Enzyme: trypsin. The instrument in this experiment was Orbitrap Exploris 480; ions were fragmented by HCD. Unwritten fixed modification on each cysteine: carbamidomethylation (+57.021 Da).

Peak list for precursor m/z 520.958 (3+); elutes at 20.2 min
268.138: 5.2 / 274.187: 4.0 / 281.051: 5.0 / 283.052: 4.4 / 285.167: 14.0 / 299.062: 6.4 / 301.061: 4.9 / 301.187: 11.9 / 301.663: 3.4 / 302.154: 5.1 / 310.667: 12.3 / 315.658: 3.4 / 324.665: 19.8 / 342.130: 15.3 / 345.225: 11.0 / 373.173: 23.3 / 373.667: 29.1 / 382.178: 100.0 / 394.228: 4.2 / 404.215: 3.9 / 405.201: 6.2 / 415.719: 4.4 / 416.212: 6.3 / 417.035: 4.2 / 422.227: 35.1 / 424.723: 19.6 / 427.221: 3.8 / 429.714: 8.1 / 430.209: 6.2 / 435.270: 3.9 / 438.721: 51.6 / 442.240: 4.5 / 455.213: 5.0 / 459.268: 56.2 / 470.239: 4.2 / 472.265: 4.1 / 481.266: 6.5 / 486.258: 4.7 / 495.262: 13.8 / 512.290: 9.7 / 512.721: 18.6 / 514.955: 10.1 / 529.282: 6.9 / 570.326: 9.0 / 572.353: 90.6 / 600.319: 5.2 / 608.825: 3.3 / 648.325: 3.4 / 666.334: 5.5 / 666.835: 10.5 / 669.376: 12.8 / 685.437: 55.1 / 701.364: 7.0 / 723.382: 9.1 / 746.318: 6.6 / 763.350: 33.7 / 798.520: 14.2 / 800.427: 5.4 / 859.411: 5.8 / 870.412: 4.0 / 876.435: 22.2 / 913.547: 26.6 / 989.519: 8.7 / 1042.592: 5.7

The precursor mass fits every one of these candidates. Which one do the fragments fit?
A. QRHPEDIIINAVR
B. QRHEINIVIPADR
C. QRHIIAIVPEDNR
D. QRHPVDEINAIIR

A = QRHPEDIIINAVR. Ion types: b and y; matched: 20 for A, 3 for B, 3 for C and 5 for D.

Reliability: 99%
Annotation: 268.138 b2-NH3, 274.187 y2, 285.167 b2, 315.658 b5-H2O++, 324.665 b5++, 342.130 int(PED), 345.225 y3, 373.173 b6-H2O++, 373.667 b6-NH3++, 382.178 b6++, 394.228 a3, 404.215 b3-H2O, 405.201 b3-NH3, 422.227 b3, 429.714 b7-H2O++, 430.209 b7-NH3++, 438.721 b7++, 442.240 y4-NH3, 455.213 int(PEDI), 459.268 y4, 486.258 b8-H2O++, 495.262 b8++, 514.955 precursor-H2O+++, 570.326 y10++, 572.353 y5, 600.319 b10-NH3++, 608.825 b10++, 648.325 b5, 685.437 y6, 746.318 b6-NH3, 763.350 b6, 798.520 y7, 859.411 b7-NH3, 876.435 b7, 913.547 y8, 989.519 b8, 1042.592 y9